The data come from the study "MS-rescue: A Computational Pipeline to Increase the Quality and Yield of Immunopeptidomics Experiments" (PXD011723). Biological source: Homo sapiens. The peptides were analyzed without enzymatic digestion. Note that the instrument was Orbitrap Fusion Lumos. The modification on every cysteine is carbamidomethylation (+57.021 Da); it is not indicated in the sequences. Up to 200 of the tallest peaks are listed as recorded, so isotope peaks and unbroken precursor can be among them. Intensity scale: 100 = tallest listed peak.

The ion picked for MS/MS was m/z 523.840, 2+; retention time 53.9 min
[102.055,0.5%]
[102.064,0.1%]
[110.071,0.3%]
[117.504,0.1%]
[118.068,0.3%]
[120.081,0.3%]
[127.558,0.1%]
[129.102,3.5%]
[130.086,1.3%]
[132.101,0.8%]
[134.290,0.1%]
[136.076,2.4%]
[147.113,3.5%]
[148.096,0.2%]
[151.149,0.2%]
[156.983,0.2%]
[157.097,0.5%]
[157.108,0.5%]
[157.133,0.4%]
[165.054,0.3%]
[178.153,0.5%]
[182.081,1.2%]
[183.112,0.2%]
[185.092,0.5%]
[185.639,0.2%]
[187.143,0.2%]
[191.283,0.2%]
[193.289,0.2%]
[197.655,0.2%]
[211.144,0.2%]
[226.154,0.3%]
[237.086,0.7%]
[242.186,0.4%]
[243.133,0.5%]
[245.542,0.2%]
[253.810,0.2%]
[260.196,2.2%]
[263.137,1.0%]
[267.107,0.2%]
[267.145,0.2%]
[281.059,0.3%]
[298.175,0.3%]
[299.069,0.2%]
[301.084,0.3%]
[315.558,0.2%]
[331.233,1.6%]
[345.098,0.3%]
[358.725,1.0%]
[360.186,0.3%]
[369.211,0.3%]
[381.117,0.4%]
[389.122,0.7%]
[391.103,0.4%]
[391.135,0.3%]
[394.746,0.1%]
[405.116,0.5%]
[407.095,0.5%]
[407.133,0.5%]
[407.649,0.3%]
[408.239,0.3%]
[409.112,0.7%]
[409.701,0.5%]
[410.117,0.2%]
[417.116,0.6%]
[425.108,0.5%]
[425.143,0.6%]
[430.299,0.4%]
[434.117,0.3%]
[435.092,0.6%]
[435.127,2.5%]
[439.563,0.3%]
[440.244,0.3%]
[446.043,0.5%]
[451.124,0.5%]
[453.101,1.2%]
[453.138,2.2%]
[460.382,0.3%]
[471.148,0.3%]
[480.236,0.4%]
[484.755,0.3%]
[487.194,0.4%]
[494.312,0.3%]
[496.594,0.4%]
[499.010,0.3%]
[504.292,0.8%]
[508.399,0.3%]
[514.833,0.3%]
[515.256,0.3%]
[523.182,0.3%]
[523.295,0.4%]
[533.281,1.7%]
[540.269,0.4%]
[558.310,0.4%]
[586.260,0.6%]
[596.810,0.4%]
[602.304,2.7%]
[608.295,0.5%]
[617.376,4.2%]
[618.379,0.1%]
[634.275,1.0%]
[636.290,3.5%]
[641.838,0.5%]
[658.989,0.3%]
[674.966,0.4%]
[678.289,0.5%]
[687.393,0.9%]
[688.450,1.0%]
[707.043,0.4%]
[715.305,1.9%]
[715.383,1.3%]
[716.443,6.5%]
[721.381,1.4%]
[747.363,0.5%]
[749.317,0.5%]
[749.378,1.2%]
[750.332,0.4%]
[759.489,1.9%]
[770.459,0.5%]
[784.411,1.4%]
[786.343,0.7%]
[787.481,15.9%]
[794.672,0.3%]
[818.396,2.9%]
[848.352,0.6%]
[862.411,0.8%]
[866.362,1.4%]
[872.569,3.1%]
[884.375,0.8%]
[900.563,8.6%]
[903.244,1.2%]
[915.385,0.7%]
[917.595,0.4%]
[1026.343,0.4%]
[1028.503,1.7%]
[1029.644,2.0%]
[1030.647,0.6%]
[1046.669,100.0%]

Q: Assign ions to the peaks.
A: 147.113 (y1 +K), 260.196 (y2 +L), 331.233 (y3 +A), 430.299 (y4 +V), 504.292 (b4), 617.376 (b5 +L), 716.443 (b6 +V), 358.725 (b6++), 787.481 (b7 +A), 900.563 (b8 +L), 129.102 (y1-H2O), 130.086 (y1-NH3), 242.186 (y2-H2O), 770.459 (b7-NH3), 688.450 (a6), 759.489 (a7), 872.569 (a8), 514.833 (precursor-H2O++), 1046.669 (precursor), 136.076 (Y immonium), 618.379 (b5 M+1)

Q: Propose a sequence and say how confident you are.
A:
1. RLYALVALK [0.99]

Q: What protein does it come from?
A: tRNA (guanosine(18)-2'-O)-methyltransferase TARBP1 (TARBP1, Q13395), residues 1287 to 1295.

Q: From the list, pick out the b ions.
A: b4, b5, b6, b7 and b8.

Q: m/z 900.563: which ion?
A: The peak at m/z 900.563 comes from b8, that is, the first 8 residues (RLYALVAL), charge 1+.